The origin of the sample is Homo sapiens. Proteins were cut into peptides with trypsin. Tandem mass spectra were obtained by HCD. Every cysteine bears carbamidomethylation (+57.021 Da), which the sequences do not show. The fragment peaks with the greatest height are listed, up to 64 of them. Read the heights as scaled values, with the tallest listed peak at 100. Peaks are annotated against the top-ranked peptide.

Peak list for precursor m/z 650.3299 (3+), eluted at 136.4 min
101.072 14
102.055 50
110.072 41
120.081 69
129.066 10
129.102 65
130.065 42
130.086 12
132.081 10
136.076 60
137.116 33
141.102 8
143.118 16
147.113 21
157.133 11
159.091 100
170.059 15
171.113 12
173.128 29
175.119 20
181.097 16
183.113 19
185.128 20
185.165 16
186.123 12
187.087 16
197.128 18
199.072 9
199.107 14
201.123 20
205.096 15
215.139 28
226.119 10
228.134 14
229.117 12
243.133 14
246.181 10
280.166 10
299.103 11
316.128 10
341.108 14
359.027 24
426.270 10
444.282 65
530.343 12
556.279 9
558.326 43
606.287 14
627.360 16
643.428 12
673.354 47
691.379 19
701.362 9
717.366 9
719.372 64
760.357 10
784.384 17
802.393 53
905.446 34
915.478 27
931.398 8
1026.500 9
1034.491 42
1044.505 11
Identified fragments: 159.09 W immonium; 120.08 F immonium; 444.28 y4; 129.10 y1-18; 719.37 b7; 802.39 y7; 102.06 E immonium; 673.35 y6; 558.33 y5; 1034.49 b9; 905.45 b8; 173.13 internal TV-28; 215.14 internal EI-28; 915.48 y8; 147.11 y1; 201.12 internal TV; 691.38 a7; 183.11 internal TV-18; 784.38 y7-18; 181.10 internal PT-18; 143.12 internal GL-28; 205.10 internal GF; 199.11 internal PT; 243.13 internal EI; 606.29 b6; 186.12 b2; 171.11 internal GL; 130.09 y1-17; 246.18 y2; 316.13 internal WE; 426.27 y4-18; 701.36 b7-18
Best match: KGFSEGLWEIEN[Deamidated]NPTVK (90%) or KGFSEGLWEIENN[Deamidated]PTVK (5%)
Mods: deamidation on N12 | Formula: C88H133N21O29 | Monoisotopic mass: 1947.9578 Da | Backbone bonds with an ion: 11 of 16 | Species: Homo sapiens | Neutral mass: 1947.968 Da